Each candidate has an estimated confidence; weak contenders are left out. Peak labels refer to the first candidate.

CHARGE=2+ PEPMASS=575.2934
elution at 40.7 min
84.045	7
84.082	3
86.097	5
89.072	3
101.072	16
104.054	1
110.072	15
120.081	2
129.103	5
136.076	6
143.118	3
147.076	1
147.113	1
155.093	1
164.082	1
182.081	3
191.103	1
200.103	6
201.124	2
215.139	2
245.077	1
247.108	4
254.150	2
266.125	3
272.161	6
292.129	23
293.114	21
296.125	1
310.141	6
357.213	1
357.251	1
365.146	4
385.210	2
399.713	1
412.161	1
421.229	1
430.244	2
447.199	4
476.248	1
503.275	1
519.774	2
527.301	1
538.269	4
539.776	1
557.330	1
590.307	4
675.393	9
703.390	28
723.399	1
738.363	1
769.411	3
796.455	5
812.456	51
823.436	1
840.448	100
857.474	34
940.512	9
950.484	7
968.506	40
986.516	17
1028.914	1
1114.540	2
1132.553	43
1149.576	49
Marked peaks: [(84.05, "Imm-Q-NH3"), (86.10, "Imm-L/I"), (101.07, "Imm-Q"), (110.07, "Imm-H"), (120.08, "Imm-F"), (136.08, "Imm-Y"), (182.08, "y1"), (200.10, "b2"), (201.12, "internal-SL"), (266.13, "internal-HQ"), (292.13, "y2-H2O"), (293.11, "y2-NH3"), (310.14, "y2"), (447.20, "y3"), (476.25, "b8-NH3^2+"), (503.28, "b4"), (539.78, "y8^2+"), (590.31, "b5"), (675.39, "a6"), (703.39, "b6"), (812.46, "a7"), (840.45, "b7"), (940.51, "a8"), (950.48, "y7"), (968.51, "b8"), (1149.58, "prec")]
Best hit: AQFRSLHQY
Est. probability: 0.99
Alternatives: none
Modifications: none; Chemical formula: C52H76N16O14; Precursor mass error: -0.4 ppm; Explained intensity: 71%; Measured neutral mass: 1148.572 Da; Order not fixed by the main ion series: F3-R4

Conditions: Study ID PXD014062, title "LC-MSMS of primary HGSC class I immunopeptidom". organism=Homo sapiens. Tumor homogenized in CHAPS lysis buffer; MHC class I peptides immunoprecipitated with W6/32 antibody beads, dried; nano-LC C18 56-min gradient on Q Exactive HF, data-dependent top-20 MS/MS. Protease digestion: not performed. MS used: Q Exactive HF.